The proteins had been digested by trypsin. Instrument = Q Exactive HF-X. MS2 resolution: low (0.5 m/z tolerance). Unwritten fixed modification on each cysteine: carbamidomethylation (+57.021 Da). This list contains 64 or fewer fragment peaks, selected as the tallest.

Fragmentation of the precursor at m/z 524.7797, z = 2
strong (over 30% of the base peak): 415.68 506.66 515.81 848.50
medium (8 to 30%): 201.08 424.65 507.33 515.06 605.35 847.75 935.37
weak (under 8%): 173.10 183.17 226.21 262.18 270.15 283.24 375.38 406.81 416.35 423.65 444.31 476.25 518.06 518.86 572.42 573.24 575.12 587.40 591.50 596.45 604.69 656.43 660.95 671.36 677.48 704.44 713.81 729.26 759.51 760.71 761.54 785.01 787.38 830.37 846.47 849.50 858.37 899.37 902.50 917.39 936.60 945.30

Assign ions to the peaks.
ion	m/z
y2 +DK	262.18
y4 +TL	476.25
y5 +E	605.35
y6 +V	704.44
y7 +G	761.54
y8 +S	848.50
y8++	424.65
y9 +S	935.37
b2 +IS	201.08
b5 +SGV	444.31
b9	902.50
y5-H2O	587.40
y8-H2O	830.37
y8-H2O++	415.68
b3-H2O	270.15
a2	173.10
precursor-H2O++	515.81
y8 M+1	849.50

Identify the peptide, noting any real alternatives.
1. ISSGVETLDK (99%)

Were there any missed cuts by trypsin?
No missed sites.

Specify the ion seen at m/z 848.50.
The m/z 848.50 peak is y8, meaning the last 8 residues (SGVETLDK), charge 1+.

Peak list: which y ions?
y2, y4, y5, y6, y7, y8 and y9.

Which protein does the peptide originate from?
Circadian clock oscillator protein KaiC (kaiC, Q6L8L5, Picosynechococcus sp.), residues 260 to 269.